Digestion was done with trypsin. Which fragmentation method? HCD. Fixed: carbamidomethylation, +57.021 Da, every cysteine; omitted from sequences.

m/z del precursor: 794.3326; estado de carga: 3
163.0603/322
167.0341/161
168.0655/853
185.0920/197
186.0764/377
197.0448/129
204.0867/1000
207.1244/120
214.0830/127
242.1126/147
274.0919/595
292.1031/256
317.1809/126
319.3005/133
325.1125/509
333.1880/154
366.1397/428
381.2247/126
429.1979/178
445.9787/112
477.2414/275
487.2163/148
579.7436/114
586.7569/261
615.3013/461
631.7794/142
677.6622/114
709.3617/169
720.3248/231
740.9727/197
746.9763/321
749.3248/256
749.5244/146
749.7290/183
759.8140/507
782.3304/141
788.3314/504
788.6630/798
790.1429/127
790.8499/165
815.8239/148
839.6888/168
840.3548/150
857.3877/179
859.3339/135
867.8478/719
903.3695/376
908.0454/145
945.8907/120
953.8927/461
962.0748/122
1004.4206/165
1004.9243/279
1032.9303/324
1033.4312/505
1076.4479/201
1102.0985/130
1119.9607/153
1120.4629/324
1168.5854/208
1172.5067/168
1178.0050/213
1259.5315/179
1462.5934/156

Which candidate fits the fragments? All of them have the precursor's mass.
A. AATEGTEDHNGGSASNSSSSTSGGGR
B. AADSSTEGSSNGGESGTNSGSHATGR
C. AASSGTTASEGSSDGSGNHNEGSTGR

It is C, AASSGTTASEGSSDGSGNHNEGSTGR.

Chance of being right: 99%
Ion assignments: 788.6630 -> precursor-NH3(3+); 867.8478 -> y18(2+); 759.8140 -> y16(2+); 1033.4312 -> y22(2+) 13C; 788.3314 -> precursor-H2O(3+); 953.8927 -> y20(2+); 903.3695 -> y19(2+); 1032.9303 -> y22(2+); 1120.4629 -> y24(2+) 13C; 746.9763 -> y24(3+); 1004.9243 -> y21(2+) 13C; 477.2414 -> y5; 586.7569 -> y12(2+); 720.3248 -> y7; 1076.4479 -> y23(2+); 857.3877 -> y8; 429.1979 -> y8(2+); 1172.5067 -> y12; 1004.4206 -> y21(2+); 333.1880 -> y3; 1119.9607 -> y24(2+); 840.3548 -> y8-NH3; 815.8239 -> y17-NH3(2+); 859.3339 -> y18-NH3(2+)